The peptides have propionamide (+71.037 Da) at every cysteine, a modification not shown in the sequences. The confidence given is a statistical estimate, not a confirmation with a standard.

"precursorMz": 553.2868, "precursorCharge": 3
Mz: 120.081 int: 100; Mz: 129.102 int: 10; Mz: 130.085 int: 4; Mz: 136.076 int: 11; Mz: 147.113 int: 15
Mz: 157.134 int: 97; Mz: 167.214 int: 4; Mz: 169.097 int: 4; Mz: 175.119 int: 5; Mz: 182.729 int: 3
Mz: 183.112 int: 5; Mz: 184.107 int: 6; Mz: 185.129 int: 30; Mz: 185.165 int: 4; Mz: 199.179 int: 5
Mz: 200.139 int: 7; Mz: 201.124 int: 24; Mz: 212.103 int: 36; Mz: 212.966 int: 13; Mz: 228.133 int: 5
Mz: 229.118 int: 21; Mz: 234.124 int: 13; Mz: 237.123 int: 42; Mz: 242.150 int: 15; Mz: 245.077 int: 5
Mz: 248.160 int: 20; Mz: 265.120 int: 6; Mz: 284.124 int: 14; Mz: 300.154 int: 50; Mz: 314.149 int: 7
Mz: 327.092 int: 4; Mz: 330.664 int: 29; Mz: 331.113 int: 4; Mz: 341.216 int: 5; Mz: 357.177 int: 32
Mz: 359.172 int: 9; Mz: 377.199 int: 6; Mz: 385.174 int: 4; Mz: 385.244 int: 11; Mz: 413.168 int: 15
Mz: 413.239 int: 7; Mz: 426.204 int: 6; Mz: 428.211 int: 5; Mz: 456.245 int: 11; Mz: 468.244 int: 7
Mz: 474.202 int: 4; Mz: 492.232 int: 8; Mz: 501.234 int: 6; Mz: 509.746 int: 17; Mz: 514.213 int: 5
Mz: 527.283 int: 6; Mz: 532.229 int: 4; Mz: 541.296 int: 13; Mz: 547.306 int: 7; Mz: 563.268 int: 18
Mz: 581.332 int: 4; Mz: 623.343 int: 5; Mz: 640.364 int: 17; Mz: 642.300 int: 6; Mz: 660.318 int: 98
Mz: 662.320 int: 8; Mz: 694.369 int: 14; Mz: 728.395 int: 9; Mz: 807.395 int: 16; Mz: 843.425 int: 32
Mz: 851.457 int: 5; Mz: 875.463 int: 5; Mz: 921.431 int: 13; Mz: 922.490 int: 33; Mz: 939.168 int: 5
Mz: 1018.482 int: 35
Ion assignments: 147.113 y1, 248.160 y2, 377.199 y3, 492.232 y4, 563.268 y5, 660.318 y6, 330.664 y6^2+, 807.395 y7, 921.431 y8, 1018.482 y9, 509.746 y9^2+, 185.129 b2, 300.154 b3, 413.239 b4, 541.296 b5, 640.364 b6, 851.457 b8, 129.102 y1-18, 130.085 y1-17, 642.300 y6-18, 501.234 y9-17^2+, 623.343 b6-17, 157.134 a2, 385.244 a4, 169.097 int(PA), 184.107 int(PN-28), 200.139 int(QV-28), 201.124 int(LD-28), 212.103 int(PN), 228.133 int(QV), 229.118 int(LD), 242.150 int(IQ), 245.077 int(DE), 284.124 int(PAD), 341.216 int(IQV), 357.177 int(DIQ), 359.172 int(PNF), 413.168 int(PADE), 456.245 int(DIQV), 514.213 int(PADET), 120.081 immonium F
Candidates, best first:
- ALDIQVPNFPADETK (99%)
Modifications: none
Theoretical neutral mass: 1656.8359 Da
Bonds covered: 13 of 14
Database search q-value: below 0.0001
Protein match: Glutamine--tRNA ligase (QARS1, Q3MHH4)
Location: 587-601
Species: Bos taurus
Precursor neutral mass: 1656.839 Da
Order not shown by the fragments: A1-L2
Further peaks fit a co-eluting peptide: TYDFLSSFK (2+, m/z 554.27): 265.120 b2, 468.244 y4, 581.332 y5, 728.395 y6, 843.425 y7

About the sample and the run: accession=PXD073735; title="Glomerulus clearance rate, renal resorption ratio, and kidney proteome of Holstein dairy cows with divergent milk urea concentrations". Origin (species): Bos taurus. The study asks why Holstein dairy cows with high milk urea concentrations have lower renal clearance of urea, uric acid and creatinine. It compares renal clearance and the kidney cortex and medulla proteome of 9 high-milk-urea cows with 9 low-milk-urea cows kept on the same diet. Sample conditions: strain: German Holstein; material: kidney cortex and medulla; medium: total mixed ration, 15% crude protein. Digest: trypsin. The mass spectrometer was Q Exactive HF.